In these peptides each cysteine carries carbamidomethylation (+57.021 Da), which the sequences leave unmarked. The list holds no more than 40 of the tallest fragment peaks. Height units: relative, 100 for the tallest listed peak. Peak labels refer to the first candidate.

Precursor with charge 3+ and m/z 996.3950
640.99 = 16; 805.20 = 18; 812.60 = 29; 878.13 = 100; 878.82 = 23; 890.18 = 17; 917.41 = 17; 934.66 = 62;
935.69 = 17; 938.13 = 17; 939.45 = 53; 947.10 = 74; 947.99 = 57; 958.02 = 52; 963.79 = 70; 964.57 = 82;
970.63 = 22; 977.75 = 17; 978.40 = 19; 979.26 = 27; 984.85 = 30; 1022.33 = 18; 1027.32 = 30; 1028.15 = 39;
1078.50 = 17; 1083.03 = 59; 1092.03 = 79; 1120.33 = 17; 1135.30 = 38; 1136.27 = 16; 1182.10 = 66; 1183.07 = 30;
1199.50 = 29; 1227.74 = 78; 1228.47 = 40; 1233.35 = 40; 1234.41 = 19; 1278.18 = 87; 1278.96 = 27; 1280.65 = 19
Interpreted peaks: 878.13 = y15²⁺; 963.79 = precursor-H3PO4³⁺; 1182.10 = y21²⁺; 934.66 = y16²⁺; 1233.35 = b12; 984.85 = b19-H3PO4²⁺; 812.60 = y14²⁺; 1280.65 = y11; 978.40 = b9; 1234.41 = b12+i; 805.20 = b16-H3PO4²⁺; 1022.33 = b11-H3PO4; 1120.33 = b11; 640.99 = y11²⁺
Peptide call: GAES[+79.9663]AES[+79.9663]ADAAIMNNDPNFTETIDESK
Confidence in the match: strong, 90%
Lower-ranked matches: none
Modified residues: phosphorylation on S4 and phosphorylation on S7 | Chemical formula: C115H181N31O56P2S | Theoretical neutral mass: 2986.1464 Da | From protein: Contactin-associated protein-like 2 (Cntnap2, Q9CPW0) | Position in protein: 1301-1327 | Taxon: Mus musculus | Stretches of unproven order: G1-E6, S7-D9, N14-D16, P17-K27

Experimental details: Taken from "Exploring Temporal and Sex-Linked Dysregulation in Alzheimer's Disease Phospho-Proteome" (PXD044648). The sample analysed here came from Mus musculus. Global hippocampal phosphoproteome profiling of the 5XFAD familial Alzheimer's disease mouse model versus wild-type mice across three ages (three, six and nine months) with equal numbers of males and females. These runs belong to the nine-month time point. The sample: material: hippocampus; time: 9 months of age; extract: TiO2-enriched phosphopeptides. The sample was digested using trypsin. The spectra come from LTQ Orbitrap Elite, and fragmentation was by CID. Low-resolution MS/MS; allow 0.5 m/z on fragment masses.